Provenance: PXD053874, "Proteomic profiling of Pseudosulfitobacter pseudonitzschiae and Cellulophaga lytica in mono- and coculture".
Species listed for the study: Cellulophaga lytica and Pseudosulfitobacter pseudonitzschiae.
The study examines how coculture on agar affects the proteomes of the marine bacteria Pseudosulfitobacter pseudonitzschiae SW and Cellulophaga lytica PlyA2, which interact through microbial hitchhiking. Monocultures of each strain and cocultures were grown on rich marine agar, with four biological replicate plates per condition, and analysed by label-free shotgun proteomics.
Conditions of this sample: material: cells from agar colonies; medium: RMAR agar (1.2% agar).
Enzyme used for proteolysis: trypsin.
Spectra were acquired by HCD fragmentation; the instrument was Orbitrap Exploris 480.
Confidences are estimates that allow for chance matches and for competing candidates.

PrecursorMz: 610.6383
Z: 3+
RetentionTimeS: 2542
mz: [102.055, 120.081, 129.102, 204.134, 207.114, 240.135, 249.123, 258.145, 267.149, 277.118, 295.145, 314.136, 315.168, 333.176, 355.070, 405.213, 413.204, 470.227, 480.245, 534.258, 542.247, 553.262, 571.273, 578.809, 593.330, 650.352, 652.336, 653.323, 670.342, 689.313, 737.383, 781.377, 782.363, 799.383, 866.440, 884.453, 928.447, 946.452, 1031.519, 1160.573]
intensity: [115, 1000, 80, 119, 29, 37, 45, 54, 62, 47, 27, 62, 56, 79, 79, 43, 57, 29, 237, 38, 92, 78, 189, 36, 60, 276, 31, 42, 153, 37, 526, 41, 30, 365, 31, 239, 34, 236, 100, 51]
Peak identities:
102.055  immonium E
120.081  immonium F
129.102  y1-H2O+
204.134  y2+
240.135  b2-H2O+
249.123  int EF-CO
258.145  b2+
267.149  int FF-CO
277.118  int EF
295.145  int FF
314.136  int PDT
315.168  y3-H2O+
333.176  y3+
405.213  int FSGI
413.204  int PDTV
470.227  b4+
480.245  y4+
542.247  int PDTVE
553.262  b5-H2O+
571.273  b5+
593.330  y5+
650.352  y6+
652.336  b6-H2O+
670.342  b6+
689.313  int PDTVEF
737.383  y7+
781.377  b7-H2O+
782.363  b7-NH3+
799.383  b7+
866.440  y8-H2O+
884.453  y8+
928.447  b8-H2O+
946.452  b8+
1031.519  y9+
1160.573  y10+
Match: KEPDTVEFFSGIFEGK, 0.99
Precursor mass error: +2.6 ppm | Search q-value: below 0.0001 | Protein match: Chorismate synthase (aroC, F0RBJ0) | Location: 60-75 | Organism: Cellulophaga lytica | Stretches of unproven order: K1-E2, P3-D4, G15-K16